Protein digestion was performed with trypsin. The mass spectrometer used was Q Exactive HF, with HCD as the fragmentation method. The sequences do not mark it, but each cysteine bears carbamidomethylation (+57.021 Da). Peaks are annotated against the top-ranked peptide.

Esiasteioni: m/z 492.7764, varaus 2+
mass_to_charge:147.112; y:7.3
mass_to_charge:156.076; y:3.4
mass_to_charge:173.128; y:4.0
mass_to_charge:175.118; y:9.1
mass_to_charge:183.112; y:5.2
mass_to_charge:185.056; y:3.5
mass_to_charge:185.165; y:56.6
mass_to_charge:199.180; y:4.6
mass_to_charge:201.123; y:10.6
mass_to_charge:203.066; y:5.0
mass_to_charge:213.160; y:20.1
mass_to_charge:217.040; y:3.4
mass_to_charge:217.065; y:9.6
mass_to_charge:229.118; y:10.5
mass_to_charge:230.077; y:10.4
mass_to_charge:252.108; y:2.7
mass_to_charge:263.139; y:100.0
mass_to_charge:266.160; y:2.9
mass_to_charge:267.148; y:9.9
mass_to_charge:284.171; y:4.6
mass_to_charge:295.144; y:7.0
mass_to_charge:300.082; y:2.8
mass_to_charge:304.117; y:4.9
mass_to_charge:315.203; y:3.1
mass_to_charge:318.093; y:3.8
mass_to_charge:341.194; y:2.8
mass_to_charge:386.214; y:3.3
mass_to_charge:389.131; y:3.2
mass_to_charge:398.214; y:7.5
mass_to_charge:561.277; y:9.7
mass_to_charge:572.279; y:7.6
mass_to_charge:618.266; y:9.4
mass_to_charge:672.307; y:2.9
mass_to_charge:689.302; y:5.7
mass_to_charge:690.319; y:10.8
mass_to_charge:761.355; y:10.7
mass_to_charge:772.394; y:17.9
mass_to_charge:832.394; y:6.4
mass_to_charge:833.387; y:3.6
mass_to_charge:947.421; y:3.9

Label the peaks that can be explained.
175.118 -> y1+ | 185.165 -> a2+ | 213.160 -> b2+ | 386.214 -> y3+ | 572.279 -> y5+ | 772.394 -> y7+

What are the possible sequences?
VLSLADNPR
Confidence in the match: 98%
Other contenders: -
Apparently also in the isolation window: IVLDSDAAEYGGHK (3+, m/z 492.24): 147.112 -> y1+ | 284.171 -> y2+ | 341.194 -> y3+ | 398.214 -> y4+ | 561.277 -> y5+ | 690.319 -> y6+ | 761.355 -> y7+ | 832.394 -> y8+ | 947.421 -> y9+